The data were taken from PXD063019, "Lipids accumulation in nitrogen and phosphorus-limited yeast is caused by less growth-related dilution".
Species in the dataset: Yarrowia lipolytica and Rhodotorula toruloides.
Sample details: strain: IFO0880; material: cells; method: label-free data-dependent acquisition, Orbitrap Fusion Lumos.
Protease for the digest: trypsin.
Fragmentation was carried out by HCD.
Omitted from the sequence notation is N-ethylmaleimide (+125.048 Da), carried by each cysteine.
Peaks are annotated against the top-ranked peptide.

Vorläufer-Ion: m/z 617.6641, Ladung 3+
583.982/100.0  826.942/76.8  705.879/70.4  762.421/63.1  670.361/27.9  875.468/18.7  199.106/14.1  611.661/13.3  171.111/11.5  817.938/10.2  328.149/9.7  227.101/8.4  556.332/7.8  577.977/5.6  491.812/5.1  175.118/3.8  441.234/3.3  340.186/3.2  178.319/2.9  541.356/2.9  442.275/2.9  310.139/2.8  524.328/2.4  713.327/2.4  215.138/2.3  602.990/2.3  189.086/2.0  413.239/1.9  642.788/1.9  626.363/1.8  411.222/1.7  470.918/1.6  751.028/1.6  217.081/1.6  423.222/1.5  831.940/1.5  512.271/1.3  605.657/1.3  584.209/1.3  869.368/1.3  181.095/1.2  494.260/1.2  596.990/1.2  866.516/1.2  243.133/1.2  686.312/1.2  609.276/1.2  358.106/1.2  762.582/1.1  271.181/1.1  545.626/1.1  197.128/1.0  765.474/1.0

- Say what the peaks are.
  - 171.111: a2
- 175.118: y1
- 181.095: b2-H2O
- 197.128: internal TL-H2O
- 199.106: b2
- 215.138: internal TL
- 227.101: internal PE
- 243.133: internal EL
- 271.181: y4^2+
- 310.139: b3-H2O
- 328.149: b3
- 340.186: internal PEL
- 358.106: internal CE
- 411.222: internal PELA
- 413.239: a4
- 423.222: b4-H2O
- 441.234: b4
- 442.275: y7^2+
- 491.812: y8^2+
- 494.260: b5-H2O
- 512.271: b5
- 524.328: y4-NH3
- 541.356: y4
- 556.332: y9^2+
- 583.982: y14^3+
- 611.661: prec-H2O^3+
- 670.361: y10^2+
- 705.879: y11^2+
- 762.421: y12^2+
- 765.474: y6-NH3
- 817.938: y13-H2O^2+
- 826.942: y13^2+
- 866.516: y7-NH3
- 869.368: b7
- 875.468: y14^2+

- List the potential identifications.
  1) TPELACEVTLQPIRR, high, 99%